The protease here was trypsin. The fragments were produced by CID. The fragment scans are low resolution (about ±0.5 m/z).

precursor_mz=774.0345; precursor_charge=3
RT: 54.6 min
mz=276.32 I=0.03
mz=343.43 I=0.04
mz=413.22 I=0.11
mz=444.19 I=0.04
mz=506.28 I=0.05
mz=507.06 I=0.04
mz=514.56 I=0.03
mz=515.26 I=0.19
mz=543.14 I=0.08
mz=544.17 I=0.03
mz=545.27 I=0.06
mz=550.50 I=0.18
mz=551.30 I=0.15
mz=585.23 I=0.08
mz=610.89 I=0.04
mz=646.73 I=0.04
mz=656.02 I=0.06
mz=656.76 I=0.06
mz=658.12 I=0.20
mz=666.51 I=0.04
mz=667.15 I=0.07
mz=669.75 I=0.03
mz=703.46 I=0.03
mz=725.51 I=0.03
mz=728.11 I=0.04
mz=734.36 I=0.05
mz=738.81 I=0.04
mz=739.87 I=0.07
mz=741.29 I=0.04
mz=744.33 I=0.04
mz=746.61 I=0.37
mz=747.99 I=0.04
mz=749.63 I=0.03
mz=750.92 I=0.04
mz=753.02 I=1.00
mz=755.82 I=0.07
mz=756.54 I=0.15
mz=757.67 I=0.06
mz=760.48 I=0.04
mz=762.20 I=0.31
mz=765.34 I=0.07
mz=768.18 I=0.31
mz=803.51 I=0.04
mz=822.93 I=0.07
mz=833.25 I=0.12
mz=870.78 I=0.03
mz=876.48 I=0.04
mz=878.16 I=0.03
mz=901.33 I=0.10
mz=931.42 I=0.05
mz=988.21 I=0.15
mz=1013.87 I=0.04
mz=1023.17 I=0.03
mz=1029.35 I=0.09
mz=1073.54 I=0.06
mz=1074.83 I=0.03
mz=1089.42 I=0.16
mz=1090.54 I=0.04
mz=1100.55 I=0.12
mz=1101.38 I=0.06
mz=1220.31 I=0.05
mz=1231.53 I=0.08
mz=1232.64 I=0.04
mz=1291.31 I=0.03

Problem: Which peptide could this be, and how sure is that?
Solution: (tmt)-LTVDDQQAMTGQM(ox)AGDHTR
Assignment confidence: confident
Other candidates: none close

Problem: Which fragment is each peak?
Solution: 413.22 y3, 444.19 b2, 515.26 a3 or b7++, 543.14 b3, 544.17 b3 isotope, 545.27 y10++, 585.23 y5, 610.89 y11++, 658.12 b4 or b10-H2O++, 768.18 parent-H2O+++, 833.25 b13++, 901.33 b6, 931.42 y8, 988.21 y9, 1029.35 b7, 1073.54 b18++, 1089.42 y10, 1090.54 y10 isotope, 1100.55 b8, 1101.38 b8 isotope, 1220.31 y11, 1231.53 b9, 1232.64 b9 isotope

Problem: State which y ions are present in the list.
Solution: y3, y5, y8, y9, y10 and y11.

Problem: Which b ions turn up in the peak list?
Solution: b2, b3, b6, b7, b8, b9, b13 and b18.

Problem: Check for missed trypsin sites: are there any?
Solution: None present.

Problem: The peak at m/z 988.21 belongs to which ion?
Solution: It is y9 at m/z 988.21: the last 9 residues (GQMAGDHTR), charge 1+.